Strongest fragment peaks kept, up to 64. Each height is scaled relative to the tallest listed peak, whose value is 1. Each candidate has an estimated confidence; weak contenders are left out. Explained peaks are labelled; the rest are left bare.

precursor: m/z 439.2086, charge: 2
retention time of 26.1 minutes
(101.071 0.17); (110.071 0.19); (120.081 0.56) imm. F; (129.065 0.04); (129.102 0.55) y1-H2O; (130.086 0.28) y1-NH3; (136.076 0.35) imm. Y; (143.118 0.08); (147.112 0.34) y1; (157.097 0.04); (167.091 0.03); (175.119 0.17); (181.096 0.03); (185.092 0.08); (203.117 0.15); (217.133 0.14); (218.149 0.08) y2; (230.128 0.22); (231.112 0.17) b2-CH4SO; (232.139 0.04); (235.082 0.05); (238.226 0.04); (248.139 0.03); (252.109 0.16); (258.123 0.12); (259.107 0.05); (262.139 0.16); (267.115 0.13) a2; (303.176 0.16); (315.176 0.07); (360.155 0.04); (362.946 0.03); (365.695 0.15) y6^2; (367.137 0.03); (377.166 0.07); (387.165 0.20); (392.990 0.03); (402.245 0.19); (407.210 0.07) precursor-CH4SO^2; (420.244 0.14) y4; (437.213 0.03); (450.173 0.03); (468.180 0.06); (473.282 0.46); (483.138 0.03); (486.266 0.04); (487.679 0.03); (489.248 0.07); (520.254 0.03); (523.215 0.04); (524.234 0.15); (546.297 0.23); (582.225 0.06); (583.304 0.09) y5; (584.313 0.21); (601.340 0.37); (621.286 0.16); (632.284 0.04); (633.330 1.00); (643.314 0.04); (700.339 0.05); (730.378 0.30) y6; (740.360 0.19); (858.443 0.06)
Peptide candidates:
1. M(+15.99)FYTTAK (99%)
Chemical formula: C40H60N8O12S
Calculated monoisotopic mass: 876.4051 Da
Precursor mass error: -2.8 ppm
Matched intensity: 34%
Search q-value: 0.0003
Species: Schistosoma mansoni
Measured neutral mass: 876.403 Da
Another precursor seems to contribute: NHDTNNPFDDK (3+), giving b2 252.109, y2 262.139, b3 367.137, y3 377.166, b4 468.180, y4 524.234, b5 582.225, y5 621.286

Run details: Origin (species): Schistosoma mansoni. Recorded for this sample: material: esophageal fragment of adult worm; time: adult, 45 days after mouse infection. Protease used: trypsin. Acquired on Q Exactive HF.